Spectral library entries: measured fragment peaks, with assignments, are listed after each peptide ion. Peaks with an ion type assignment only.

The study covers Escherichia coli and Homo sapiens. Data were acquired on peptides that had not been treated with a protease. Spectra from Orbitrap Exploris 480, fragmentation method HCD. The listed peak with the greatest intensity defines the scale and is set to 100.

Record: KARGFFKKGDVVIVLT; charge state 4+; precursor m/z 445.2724
1. 120.066: 58% y1
2. 120.081: 48% imm F
3. 185.165: 30% int(VI-CO)
4. 186.124: 5% int(KG)
5. 213.160: 31% int(VI)
6. 215.139: 100% y2-H2O
7. 233.150: 68% y2
8. 314.208: 39% y3-H2O
9. 427.294: 22% y4-H2O
10. 472.293: 5% y9²⁺
11. 482.959: 6% b13³⁺
12. 483.293: 7% b13³⁺ isotope
13. 568.325: 6% b10²⁺
14. 609.347: 9% b11-NH3²⁺
15. 617.858: 21% b11²⁺
16. 658.880: 12% b12-NH3²⁺
17. 667.391: 77% b12²⁺
18. 674.402: 13% y12-H2O²⁺
19. 715.424: 7% b13-NH3²⁺
20. 723.934: 70% b13²⁺
21. 773.469: 20% b14²⁺
22. 835.499: 6% b7
Estimated probability: 0.99

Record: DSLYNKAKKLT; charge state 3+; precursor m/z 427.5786
1. 120.066: 19% y1
2. 136.076: 65% imm Y
3. 175.071: 77% a2
4. 185.057: 8% b2-H2O
5. 203.066: 30% b2
6. 233.149: 17% y2
7. 298.140: 11% b3-H2O
8. 361.245: 8% y3
9. 389.237: 8% y10³⁺
10. 401.762: 22% y7²⁺
11. 421.899: 11% prec-NH3³⁺
12. 474.782: 15% y8-NH3²⁺
13. 483.293: 100% y8²⁺
14. 489.341: 9% y4
15. 539.836: 49% y9²⁺
16. 560.379: 14% y5
17. 583.350: 14% y10²⁺
18. 688.474: 13% y6
19. 802.521: 13% y7
Estimated probability: 0.99